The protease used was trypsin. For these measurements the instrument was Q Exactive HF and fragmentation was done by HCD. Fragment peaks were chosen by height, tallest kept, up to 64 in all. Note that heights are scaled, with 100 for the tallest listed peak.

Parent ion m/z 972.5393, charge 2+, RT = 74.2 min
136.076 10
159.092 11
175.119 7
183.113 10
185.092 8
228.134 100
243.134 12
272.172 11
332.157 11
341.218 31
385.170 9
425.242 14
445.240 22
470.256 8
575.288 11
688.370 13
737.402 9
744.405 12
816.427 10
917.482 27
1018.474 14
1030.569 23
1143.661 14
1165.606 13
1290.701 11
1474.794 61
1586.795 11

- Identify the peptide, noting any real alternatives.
  LNLEPSFILTQLGWNAK [very high]

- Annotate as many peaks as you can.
  159.09 immonium W, 185.09 internal PS, 228.13 b2, 243.13 internal LE, 332.16 internal PSF, 341.22 b3, 445.24 internal PSFI, 470.26 b4, 575.29 y5, 688.37 y6, 816.43 y7, 917.48 y8, 1030.57 y9, 1143.66 y10, 1290.70 y11, 1474.79 y13, 1586.80 y14-17

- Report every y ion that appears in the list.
  y5, y6, y7, y8, y9, y10, y11 and y13.